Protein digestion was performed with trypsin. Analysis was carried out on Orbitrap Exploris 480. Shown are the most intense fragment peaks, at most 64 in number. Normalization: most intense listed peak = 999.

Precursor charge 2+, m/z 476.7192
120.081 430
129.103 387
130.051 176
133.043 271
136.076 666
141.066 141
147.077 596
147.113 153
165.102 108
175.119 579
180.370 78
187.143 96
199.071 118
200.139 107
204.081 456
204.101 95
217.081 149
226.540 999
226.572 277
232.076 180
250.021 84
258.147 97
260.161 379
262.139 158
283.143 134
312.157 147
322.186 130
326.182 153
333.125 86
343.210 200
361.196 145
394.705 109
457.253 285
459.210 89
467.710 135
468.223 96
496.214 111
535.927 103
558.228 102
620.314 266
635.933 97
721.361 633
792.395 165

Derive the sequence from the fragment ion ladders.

A neutral mass of 951.424 Da follows from the precursor at m/z 476.7192 with charge 2+.

y ions in order from the C-terminus, measured from water plus a proton (19.018):
y1 175.119: +156.101 = R
y3 343.210: +168.091 = a mass that would fit A + P
y4 457.253: +114.043 = N
y5 620.314: +163.061 = Y
y6 721.361: +101.047 = T
y7 792.395: +71.034 = A
Remainder from the last y ion to MH+: 160.04 = C(+57.02)

b ladder (N-terminus first), start = proton (1.007):
b2 232.076: +231.069 = a mass that would fit A + C(+57.02)
b3 333.125: +101.049 = T

What the steps support is C[+57.0215]ATYN(168.091 Da)R; they leave the rest open.

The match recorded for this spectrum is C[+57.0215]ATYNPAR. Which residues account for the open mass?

PA weighs 168.090, for the gap of 168.091.
Calculated mass 951.423 Da; observed 951.424 Da.

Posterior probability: 99%
What each peak is: [(136.076, "imm Y"), (721.361, "y6"), (175.119, "y1"), (204.081, "a2"), (457.253, "y4"), (133.043, "a1"), (620.314, "y5"), (343.210, "y3"), (232.076, "b2"), (792.395, "y7"), (326.182, "y3-NH3"), (467.710, "p-H2O 2+"), (333.125, "b3")]